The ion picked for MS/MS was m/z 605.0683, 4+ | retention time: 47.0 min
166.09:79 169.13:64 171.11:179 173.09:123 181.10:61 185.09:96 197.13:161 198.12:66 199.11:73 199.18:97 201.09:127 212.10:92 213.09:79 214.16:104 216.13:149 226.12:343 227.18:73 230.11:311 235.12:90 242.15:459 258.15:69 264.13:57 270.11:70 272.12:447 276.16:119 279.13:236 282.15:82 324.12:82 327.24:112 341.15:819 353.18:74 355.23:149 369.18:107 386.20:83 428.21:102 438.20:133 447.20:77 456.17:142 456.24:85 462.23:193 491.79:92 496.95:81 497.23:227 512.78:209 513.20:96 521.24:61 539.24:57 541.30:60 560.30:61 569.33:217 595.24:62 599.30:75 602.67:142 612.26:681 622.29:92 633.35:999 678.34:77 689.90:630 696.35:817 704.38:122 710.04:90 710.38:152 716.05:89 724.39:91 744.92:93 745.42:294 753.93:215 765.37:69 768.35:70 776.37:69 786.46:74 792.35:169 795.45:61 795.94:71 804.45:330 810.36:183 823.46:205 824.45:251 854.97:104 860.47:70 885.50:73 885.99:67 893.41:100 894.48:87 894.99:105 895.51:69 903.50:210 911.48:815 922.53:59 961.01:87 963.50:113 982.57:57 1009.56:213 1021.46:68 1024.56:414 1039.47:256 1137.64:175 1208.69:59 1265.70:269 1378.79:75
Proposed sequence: VGDPQDPTTQIGALISKPHWEK
Confidence in the match: confident, 99%
Modifications: none; Calculated monoisotopic mass: 2416.2387 Da; Error: +2.2 ppm; Explained intensity: 77%; Cleavages seen: 17 of 21; Protein's organism: Photorhabdus laumondii; Neutral mass: 2416.244 Da
Identified fragments:
  276.16 y2
  462.23 y3
  599.30 y4
  696.35 y5
  824.45 y6
  911.48 y7
  456.24 y7++
  1024.56 y8
  512.78 y8++
  1137.64 y9
  569.33 y9++
  1265.70 y11
  633.35 y11++
  1378.79 y12
  689.90 y12++
  753.93 y13++
  804.45 y14++
  854.97 y15++
  903.50 y16++
  602.67 y16+++
  961.01 y17++
  716.05 y19+++
  272.12 b3
  369.18 b4
  612.26 b6
  810.36 b8
  1039.47 b10
  258.15 y2-H2O
  678.34 y5-H2O
  744.92 y13-H2O++
  745.42 y13-NH3++
  795.45 y14-H2O++
  795.94 y14-NH3++
  894.99 y16-NH3++
  595.24 b6-NH3
  792.35 b8-H2O
  893.41 b9-H2O
  1021.46 b10-H2O
  171.11 IG internal
  181.10 PT-H2O internal
  185.09 DP-CO internal
  198.12 PQ-CO internal
  199.11 PT internal
  199.18 LI-CO internal
  212.10 TQ-H2O internal
  213.09 DP internal
  214.16 QI-CO internal
  216.13 SK internal
  226.12 PQ internal
  227.18 LI internal
  230.11 TQ internal
  235.12 PH internal
  242.15 QI internal
  270.11 GDP internal
  341.15 DPQ internal
  355.23 IGAL internal
  428.21 PTTQ internal
  438.20 PQDP internal
  456.17 DPQD internal
  539.24 PQDPT internal
  541.30 PTTQI internal

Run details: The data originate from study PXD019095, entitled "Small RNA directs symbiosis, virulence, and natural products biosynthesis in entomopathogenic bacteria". The sample was obtained from Photorhabdus laumondii. Protease: trypsin. The measurements were made on Q Exactive.